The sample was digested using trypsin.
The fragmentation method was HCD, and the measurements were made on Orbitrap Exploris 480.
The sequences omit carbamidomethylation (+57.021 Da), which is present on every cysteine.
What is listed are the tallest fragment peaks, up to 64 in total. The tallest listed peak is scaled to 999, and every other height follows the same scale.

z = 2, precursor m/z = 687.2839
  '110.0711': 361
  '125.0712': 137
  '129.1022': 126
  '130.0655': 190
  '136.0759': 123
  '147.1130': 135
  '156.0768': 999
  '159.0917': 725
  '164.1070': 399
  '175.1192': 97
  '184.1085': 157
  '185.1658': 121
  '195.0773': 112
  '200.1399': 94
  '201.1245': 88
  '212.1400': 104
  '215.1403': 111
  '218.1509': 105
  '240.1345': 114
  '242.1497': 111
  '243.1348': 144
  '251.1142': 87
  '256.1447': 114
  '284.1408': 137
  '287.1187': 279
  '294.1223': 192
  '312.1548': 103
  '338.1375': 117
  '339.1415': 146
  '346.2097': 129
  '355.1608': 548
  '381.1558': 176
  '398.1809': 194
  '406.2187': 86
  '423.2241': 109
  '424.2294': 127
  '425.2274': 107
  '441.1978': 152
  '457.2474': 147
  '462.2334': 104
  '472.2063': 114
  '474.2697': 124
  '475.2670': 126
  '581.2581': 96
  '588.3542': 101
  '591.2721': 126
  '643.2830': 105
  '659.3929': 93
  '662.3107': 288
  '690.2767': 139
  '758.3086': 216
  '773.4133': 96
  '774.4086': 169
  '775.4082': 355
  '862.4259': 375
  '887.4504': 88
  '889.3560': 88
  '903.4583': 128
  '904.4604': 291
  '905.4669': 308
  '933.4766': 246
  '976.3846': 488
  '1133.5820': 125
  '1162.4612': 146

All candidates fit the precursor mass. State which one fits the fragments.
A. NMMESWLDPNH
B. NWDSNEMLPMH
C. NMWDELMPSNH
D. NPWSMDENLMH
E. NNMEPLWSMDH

D, NPWSMDENLMH. Ion matches (b and y): 1 for A, 2 for B, 1 for C, 8 for D and 2 for E.

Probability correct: 99%
Peak annotations: 156.0768 = y1; 159.0917 = Imm-W; 976.3846 = y8; 110.0711 = Imm-H; 287.1187 = y2; 758.3086 = y6; 398.1809 = b3; 381.1558 = b3-NH3; 184.1085 = a2; 1162.4612 = y9; 472.2063 = internal DENL; 195.0773 = b2-NH3; 643.2830 = y5; 889.3560 = y7